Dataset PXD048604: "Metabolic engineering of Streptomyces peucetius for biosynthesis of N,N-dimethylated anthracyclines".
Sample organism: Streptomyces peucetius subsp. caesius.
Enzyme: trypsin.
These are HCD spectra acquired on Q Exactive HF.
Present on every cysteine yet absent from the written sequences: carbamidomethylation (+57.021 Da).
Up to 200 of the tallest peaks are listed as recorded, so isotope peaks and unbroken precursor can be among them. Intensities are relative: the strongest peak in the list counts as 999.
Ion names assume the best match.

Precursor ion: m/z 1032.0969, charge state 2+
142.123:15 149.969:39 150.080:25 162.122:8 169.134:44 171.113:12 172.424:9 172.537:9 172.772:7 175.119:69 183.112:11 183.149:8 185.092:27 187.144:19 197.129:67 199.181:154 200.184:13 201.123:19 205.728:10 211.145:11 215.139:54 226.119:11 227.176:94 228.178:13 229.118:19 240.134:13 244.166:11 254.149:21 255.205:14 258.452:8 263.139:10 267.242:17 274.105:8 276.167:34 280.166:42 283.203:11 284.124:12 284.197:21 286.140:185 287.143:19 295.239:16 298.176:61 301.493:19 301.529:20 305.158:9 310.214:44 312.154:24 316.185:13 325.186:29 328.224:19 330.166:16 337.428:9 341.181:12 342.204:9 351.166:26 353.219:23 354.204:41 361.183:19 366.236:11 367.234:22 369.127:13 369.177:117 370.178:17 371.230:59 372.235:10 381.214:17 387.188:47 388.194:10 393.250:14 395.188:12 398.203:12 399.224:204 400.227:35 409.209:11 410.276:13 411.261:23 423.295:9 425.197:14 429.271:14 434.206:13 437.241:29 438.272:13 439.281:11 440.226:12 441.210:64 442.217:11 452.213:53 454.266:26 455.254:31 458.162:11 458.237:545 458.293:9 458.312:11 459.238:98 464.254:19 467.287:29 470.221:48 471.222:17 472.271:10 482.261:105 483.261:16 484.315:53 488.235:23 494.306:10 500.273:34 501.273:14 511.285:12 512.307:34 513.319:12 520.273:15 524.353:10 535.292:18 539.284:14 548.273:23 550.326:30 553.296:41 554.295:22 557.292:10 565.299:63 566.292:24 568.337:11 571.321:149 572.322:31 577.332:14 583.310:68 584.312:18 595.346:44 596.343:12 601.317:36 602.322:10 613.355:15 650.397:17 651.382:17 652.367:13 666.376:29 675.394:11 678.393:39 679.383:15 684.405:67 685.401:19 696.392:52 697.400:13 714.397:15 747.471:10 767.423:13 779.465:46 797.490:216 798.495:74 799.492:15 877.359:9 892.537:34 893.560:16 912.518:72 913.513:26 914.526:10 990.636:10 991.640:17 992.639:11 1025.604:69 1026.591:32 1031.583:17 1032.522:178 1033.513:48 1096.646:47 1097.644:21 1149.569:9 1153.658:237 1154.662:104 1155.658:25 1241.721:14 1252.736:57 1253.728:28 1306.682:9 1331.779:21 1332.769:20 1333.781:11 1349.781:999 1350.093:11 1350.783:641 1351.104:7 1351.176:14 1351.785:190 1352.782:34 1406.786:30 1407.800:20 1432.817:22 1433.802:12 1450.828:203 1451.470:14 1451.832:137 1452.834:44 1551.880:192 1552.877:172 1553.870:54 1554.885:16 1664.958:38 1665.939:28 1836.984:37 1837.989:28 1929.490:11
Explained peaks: 1349.781 -> y_13, 1350.783 -> y_13 iso1, 458.237 -> y_4, 1153.658 -> y_11, 797.490 -> y_7, 399.224 -> b_4, 1450.828 -> y_14, 1551.880 -> y_15, 1351.785 -> y_13 iso2, 286.140 -> internal-IGD, 1552.877 -> y_15 iso1, 199.181 -> a_2, 571.321 -> y_5, 1451.832 -> y_14 iso1, 1154.662 -> y_11 iso1, 459.238 -> y_4 iso1, 227.176 -> b_2, 798.495 -> y_7 iso1, 912.518 -> y_8, 1025.604 -> y_9, 175.119 -> y_1, 684.405 -> y_6, 197.129 -> internal-PV, 441.210 -> y_4-NH3, 298.176 -> internal-TPV, 371.230 -> a_4, 1252.736 -> y_12, 1553.870 -> y_15 iso2, 215.139 -> internal-LT, 484.315 -> a_5, 696.392 -> b_7-H2O, 1096.646 -> y_10, 387.188 -> internal-GDLT, 1452.834 -> y_14 iso2, 595.346 -> b_6-H2O, 169.134 -> internal-PV-CO, 280.166 -> internal-TPV-H2O, 553.296 -> internal-PVGALD, 1664.958 -> y_16, 400.227 -> b_4 iso1, 512.307 -> b_5, 1352.782 -> y_13 iso3, 572.322 -> y_5 iso1, 325.186 -> internal-PVGA, 913.513 -> y_8 iso1, 1155.658 -> y_11 iso2, 312.154 -> internal-DLT-H2O, 1432.817 -> y_14-H2O, 554.295 -> internal-PVGALD iso1, 1097.644 -> y_10 iso1, 1331.779 -> y_13-H2O, 254.149 -> internal-PVG, 284.197 -> b_3, 287.143 -> internal-IGD iso1, 201.123 -> internal-DL-CO, 187.144 -> internal-LT-CO, 229.118 -> internal-DL, 361.183 -> y_3, 381.214 -> b_4-H2O, 1554.885 -> y_15 iso3, 330.166 -> internal-DLT, 613.355 -> b_6, 799.492 -> y_7 iso2, 577.332 -> y_11(2+), 697.400 -> b_7-H2O iso1, 228.178 -> b_2 iso1, 438.272 -> internal-PVGAL, 316.185 -> internal-LTT, 200.184 -> a_2 iso1, 1433.802 -> y_14-NH3, 440.226 -> y_4-H2O, 171.113 -> internal-IG, 284.124 -> internal-PGE, 675.394 -> y_13(2+), 211.145 -> internal-LP, 442.217 -> y_4-NH3 iso1, 388.194 -> internal-GDLT iso1, 372.235 -> a_4 iso1, 342.204 -> internal-LDL, 183.149 -> internal-LP-CO
Peptide call: LIGDLTTPVGALDLLLPGER
Assignment confidence: 99%
Other possibilities: nothing close
PTMs: none | Elemental formula: C93H159N23O29 | Matched intensity: 71% | Backbone bonds with an ion: 17 of 19 | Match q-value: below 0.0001